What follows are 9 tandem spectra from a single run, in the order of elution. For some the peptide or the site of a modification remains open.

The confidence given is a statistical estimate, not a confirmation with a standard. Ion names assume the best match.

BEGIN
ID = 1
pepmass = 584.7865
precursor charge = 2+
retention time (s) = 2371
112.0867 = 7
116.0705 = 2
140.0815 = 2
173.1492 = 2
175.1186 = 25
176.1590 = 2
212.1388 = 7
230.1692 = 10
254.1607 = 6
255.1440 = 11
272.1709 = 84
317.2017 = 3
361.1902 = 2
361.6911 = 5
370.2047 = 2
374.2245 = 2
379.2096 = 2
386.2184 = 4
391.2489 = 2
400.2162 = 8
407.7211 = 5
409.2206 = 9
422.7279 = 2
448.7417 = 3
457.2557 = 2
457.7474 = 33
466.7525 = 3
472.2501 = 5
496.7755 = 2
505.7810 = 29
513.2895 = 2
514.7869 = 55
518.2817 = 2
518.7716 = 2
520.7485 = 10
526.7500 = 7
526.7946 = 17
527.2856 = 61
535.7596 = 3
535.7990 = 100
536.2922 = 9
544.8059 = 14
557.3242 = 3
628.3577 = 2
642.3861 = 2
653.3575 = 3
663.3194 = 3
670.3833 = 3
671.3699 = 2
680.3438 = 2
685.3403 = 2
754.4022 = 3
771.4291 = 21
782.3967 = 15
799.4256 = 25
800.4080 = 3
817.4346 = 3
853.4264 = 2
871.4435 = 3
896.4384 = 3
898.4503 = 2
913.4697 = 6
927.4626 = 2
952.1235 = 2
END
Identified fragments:
y1 +R	175.1186
y2 +P	272.1709
y4 +AE	472.2501
y5 +R	628.3577
b1 +[TMT6plex]-S	317.2017
b2 +G	374.2245
y2-18	254.1607
y2-17	255.1440
b5-98	670.3833
b6-98	799.4256
b6-98(2+)	400.2162
b7-98(2+)	448.7417
prec-98(2+)	535.7990
Imm-R-17	112.0867
intact tag	230.1692
Interpretation: [TMT6plex]-SGS[Phospho]RAEPR
Confidence in the match: confident

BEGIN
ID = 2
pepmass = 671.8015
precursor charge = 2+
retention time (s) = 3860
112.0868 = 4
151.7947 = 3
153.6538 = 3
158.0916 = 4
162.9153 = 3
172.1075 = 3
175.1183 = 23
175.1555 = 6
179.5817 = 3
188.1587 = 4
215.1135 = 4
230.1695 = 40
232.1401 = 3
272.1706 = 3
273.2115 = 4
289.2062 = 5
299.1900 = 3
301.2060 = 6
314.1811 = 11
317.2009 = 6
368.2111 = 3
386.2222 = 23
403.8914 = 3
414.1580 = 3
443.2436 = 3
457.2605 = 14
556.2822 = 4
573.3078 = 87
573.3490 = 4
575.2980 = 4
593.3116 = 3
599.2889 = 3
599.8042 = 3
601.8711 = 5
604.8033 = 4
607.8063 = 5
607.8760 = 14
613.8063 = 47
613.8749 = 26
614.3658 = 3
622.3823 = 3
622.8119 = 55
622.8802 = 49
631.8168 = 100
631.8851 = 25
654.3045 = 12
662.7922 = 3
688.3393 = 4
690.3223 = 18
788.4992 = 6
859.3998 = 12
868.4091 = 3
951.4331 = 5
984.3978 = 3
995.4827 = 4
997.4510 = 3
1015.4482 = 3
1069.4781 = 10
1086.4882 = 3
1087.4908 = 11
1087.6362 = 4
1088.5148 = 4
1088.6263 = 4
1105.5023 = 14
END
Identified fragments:
y1 +R	175.1183
y2 +G	232.1401
y7	573.3078
y8 +D	688.3393
y11 +GGG	859.3998
b1 +[TMT6plex]-S	317.2009
y1-17	158.0916
y2-17	215.1135
y3-17	314.1811
y7-17	556.2822
b2-98	386.2222
b3-98	443.2436
a1	289.2062
prec-98(2+)	622.8119
prec-18(2+)	662.7922
Imm-R-17	112.0868
intact tag	230.1695
Interpretation: [TMT6plex]-SS[Phospho]GGGDGGGAVGR
Confidence in the match: probable

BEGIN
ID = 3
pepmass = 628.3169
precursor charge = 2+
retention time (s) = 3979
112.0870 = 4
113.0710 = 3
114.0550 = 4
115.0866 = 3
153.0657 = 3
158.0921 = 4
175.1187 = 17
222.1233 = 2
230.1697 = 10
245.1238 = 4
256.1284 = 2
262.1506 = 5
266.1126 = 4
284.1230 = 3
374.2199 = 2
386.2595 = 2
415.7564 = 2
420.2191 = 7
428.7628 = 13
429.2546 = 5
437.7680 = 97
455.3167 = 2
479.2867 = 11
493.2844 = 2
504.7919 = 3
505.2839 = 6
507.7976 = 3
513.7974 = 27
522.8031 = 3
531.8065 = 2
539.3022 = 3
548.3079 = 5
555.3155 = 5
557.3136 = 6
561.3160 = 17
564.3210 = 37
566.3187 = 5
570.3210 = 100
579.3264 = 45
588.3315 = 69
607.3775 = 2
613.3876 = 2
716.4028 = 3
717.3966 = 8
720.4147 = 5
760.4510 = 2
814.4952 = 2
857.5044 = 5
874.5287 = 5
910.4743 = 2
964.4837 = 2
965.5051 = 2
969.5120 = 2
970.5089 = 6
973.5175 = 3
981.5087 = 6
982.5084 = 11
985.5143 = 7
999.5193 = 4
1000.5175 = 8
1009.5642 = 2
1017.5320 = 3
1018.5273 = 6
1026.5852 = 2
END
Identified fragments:
y1 +R	175.1187
y2 +S	262.1506
y4 +GT	420.2191
y6 +PK[TMT6plex]	874.5287
y6(2+)	437.7680
b1 +[Acetyl]-A	114.0550
y1-17	158.0921
y2-17	245.1238
y5-17	760.4510
y6-17	857.5044
y6-18(2+)	428.7628
y6-17(2+)	429.2546
y7-98(2+)	479.2867
y8-98(2+)	522.8031
b3-98	284.1230
prec-98(2+)	579.3264
PK[TMT6plex]GT internal	613.3876
Imm-R-17	112.0870
intact tag	230.1697
Interpretation: [Acetyl]-AST[Phospho]PK[TMT6plex]GTSR
Confidence in the match: confident

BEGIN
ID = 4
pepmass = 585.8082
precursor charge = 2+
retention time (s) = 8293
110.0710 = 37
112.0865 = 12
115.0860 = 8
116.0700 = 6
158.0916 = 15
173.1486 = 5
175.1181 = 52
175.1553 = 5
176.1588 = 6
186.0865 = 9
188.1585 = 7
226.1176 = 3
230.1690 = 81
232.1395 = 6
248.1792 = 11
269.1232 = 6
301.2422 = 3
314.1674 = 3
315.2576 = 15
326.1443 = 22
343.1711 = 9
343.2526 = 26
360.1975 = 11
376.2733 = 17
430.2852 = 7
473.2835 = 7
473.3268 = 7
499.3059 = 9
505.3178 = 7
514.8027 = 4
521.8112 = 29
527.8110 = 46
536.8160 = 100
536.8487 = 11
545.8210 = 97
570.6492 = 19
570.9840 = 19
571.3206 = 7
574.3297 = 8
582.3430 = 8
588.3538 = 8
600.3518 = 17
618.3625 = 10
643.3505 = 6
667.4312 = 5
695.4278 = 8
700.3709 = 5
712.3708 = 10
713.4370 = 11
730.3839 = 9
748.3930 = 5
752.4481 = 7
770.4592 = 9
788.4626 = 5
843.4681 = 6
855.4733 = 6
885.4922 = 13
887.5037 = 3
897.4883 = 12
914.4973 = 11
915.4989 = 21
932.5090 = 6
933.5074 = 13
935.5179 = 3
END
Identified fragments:
y1 +R	175.1181
y3 +GQ	360.1975
y4 +L	473.2835
y5 +T	574.3297
b1 +[TMT6plex]-L	343.2526
b2 +S	430.2852
y1-17	158.0916
y3-17	343.1711
y6-98	643.3505
y7-98	730.3839
b3-98	499.3059
b4-98	600.3518
b5-98	713.4370
b6-98	770.4592
a1	315.2576
prec-98(2+)	536.8160
Imm-R-17	112.0865
intact tag	230.1690
Interpretation: [TMT6plex]-LSS[Phospho]TLGQR
Confidence in the match: probable

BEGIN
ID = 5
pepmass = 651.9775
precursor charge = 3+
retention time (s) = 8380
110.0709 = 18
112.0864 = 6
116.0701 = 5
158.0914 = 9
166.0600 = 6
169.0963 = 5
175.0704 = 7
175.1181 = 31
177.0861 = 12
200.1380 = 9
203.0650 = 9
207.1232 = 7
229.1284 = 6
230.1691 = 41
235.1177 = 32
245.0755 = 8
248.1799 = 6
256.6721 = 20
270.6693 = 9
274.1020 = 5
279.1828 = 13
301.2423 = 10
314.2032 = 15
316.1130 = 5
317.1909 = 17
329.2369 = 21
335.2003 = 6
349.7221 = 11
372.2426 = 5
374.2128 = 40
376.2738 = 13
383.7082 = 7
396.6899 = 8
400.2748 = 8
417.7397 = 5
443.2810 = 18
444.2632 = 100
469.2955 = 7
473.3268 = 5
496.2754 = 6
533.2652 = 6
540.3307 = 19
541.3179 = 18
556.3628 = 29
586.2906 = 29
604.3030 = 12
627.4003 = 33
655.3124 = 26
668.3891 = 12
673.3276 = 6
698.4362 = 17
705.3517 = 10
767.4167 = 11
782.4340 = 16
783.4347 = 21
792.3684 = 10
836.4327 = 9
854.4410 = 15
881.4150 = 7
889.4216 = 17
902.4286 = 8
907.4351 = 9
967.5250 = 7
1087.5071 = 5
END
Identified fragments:
y1 +R	175.1181
y3 +AA	317.1909
y4 +G	374.2128
y6 +PD	586.2906
b1 +[TMT6plex]-V	329.2369
b2 +D	444.2632
b3 +P	541.3179
b5 +PE	767.4167
b6 +S	854.4410
b7 +L	967.5250
y1-17	158.0914
y2-17	229.1284
y7-98	655.3124
y8-98	792.3684
y8-98(2+)	396.6899
y9-98	889.4216
b6-18	836.4327
a1	301.2423
PH-28 internal	207.1232
PH internal	235.1177
Imm-H	110.0709
Imm-R-17	112.0864
intact tag	230.1691
Interpretation: [TMT6plex]-VDPPESLPHS[Phospho]PDGAAR
Confidence in the match: probable

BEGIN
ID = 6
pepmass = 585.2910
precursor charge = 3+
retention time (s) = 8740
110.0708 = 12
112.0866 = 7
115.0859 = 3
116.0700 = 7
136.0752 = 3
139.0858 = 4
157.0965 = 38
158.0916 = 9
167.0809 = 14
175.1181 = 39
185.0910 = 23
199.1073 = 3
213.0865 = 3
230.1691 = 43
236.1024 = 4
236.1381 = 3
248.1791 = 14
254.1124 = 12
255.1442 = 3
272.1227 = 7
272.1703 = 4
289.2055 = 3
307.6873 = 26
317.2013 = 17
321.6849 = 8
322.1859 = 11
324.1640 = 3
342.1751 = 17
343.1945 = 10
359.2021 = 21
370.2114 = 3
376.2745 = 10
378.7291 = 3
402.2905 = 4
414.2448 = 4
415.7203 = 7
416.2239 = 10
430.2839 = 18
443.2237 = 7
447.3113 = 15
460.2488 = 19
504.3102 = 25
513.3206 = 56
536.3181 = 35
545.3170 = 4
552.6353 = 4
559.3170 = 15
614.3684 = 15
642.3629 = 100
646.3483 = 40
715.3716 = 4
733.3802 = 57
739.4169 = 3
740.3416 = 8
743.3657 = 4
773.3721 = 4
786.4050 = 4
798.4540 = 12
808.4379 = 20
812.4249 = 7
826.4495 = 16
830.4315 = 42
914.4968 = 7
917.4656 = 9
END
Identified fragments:
y1 +R	175.1181
y3 +PS	359.2021
y4 +T	460.2488
y5 +V	559.3170
y6 +S	646.3483
y7 +S	733.3802
y8 +P	830.4315
y8(2+)	415.7203
y9 +S	917.4656
b1 +[TMT6plex]-S	317.2013
b2 +L	430.2839
b4 +T[Phospho]E	740.3416
y1-17	158.0916
y3-17	342.1751
y4-17	443.2237
y7-18	715.3716
y8-18	812.4249
b3-98	513.3206
b4-98	642.3629
b5-98	739.4169
b6-98	826.4495
a1	289.2055
a2	402.2905
PS-28 internal	157.0965
PS-18 internal	167.0809
PS internal	185.0910
TP internal	199.1073
SPS-18 internal	254.1124
SPS internal	272.1227
Imm-R-17	112.0866
intact tag	230.1691
Interpretation: [TMT6plex]-SLT[Phospho]EPSPSSVTPSR
Confidence in the match: confident

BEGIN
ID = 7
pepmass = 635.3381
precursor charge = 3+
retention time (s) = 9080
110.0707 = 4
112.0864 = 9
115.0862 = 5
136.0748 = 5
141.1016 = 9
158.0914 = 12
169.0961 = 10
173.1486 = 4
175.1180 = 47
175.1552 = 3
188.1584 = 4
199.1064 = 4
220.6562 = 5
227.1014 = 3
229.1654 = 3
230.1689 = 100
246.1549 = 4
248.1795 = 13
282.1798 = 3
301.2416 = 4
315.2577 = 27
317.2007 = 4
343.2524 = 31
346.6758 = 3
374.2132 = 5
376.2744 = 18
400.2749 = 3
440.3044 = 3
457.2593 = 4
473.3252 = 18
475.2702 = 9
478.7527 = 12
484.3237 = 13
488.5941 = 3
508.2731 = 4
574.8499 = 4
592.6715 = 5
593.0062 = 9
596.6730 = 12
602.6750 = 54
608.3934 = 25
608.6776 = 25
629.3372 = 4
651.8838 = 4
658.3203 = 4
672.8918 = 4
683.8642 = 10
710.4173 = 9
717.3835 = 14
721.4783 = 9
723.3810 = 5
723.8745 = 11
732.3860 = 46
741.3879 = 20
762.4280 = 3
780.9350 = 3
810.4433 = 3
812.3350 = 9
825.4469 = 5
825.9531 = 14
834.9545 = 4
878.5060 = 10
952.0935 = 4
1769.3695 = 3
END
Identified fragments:
y1 +R	175.1180
y2 +A	246.1549
y3 +Q	374.2132
b1 +[TMT6plex]-L	343.2524
b2 +P	440.3044
b4 +PA	608.3934
b5 +L	721.4783
b9(2+)	574.8499
y1-17	158.0914
y6-98	658.3203
y9-98(2+)	478.7527
y13-98(2+)	683.8642
y14-98(2+)	732.3860
b13-98(2+)	780.9350
a1	315.2577
prec-98(3+)	602.6750
PA-28 internal	141.1016
PA internal	169.0961
PAL internal	282.1798
PPALE internal	508.2731
Imm-R-17	112.0864
intact tag	230.1689
Interpretation: [TMT6plex]-LPPALEAARSS[Phospho]QQAR
Confidence in the match: possible
Also possible: [TMT6plex]-LPPALEAARS[Phospho]SQQAR (possible)
Localization is not certain.

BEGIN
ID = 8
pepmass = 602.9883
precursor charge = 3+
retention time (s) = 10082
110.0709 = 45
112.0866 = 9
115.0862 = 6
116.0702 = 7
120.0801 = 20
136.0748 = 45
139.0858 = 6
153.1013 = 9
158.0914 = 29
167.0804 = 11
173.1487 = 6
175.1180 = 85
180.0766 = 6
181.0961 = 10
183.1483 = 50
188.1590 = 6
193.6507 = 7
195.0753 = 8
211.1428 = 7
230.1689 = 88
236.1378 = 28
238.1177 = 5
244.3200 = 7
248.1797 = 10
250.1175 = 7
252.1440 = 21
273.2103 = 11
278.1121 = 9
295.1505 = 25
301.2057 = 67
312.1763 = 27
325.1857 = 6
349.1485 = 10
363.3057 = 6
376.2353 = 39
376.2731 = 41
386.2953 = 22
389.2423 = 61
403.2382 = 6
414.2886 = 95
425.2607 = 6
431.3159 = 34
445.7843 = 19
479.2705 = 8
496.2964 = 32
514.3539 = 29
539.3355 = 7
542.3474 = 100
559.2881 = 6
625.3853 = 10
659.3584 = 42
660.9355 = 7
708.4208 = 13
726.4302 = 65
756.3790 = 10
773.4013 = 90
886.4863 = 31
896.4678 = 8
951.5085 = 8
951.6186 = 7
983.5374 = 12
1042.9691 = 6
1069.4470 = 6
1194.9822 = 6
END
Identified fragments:
y1 +R	175.1180
y2 +H	312.1763
y3 +I	425.2607
y4 +A	496.2964
y5 +Y	659.3584
y6 +N	773.4013
y7 +I	886.4863
y8 +P	983.5374
b1 +[TMT6plex]-A	301.2057
b2 +L	414.2886
b3 +Q	542.3474
y1-17	158.0914
y2-17	295.1505
y4-17	479.2705
y6-17	756.3790
b4-18	625.3853
b5-98	726.4302
a1	273.2103
a2	386.2953
a3	514.3539
PI-28 internal	183.1483
PI internal	211.1428
NY-28 internal	250.1175
NY internal	278.1121
PIN internal	325.1857
NYA internal	349.1485
PINYA internal	559.2881
Imm-H	110.0709
Imm-R-17	112.0866
Imm-Y	136.0748
intact tag	230.1689
Interpretation: [TMT6plex]-ALQTT[Phospho]PINYAIHR
Confidence in the match: likely
Also possible: [TMT6plex]-ALQT[Phospho]TPINYAIHR (unlikely)
Localization is not certain.

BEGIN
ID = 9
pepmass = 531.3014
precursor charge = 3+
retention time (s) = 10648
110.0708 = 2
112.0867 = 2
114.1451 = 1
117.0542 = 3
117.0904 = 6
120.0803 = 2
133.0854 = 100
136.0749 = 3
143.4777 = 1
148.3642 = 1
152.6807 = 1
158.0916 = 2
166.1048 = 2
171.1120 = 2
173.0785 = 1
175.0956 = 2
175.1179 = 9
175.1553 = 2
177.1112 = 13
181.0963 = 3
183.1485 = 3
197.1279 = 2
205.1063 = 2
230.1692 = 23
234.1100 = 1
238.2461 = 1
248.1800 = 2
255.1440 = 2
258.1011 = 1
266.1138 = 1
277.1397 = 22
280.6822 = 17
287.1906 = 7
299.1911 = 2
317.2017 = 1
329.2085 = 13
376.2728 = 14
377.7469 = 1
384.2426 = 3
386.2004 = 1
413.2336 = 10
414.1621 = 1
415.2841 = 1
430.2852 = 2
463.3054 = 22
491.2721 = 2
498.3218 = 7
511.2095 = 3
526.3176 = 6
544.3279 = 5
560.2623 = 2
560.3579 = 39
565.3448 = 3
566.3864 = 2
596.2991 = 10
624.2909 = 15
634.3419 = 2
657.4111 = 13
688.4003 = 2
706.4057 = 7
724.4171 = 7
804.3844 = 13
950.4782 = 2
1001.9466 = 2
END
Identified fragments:
y1 +K[TMT6plex]	376.2728
y2 +S	463.3054
y3 +P	560.3579
y3(2+)	280.6822
y4 +P	657.4111
y4(2+)	329.2085
b2 +[TMT6plex]-S[Phospho]N	511.2095
b3 +L	624.2909
b2-98	413.2336
b3-98	526.3176
b5-98	724.4171
b5-18	804.3844
a3	596.2991
intact tag	230.1692
Interpretation: [TMT6plex]-S[Phospho]NLPTIPPSK[TMT6plex]
Confidence in the match: probable

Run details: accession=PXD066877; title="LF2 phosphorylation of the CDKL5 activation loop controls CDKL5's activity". Taxonomy: Chlamydomonas reinhardtii. Enzymatic digestion was performed using trypsin. Ions fragmented via HCD.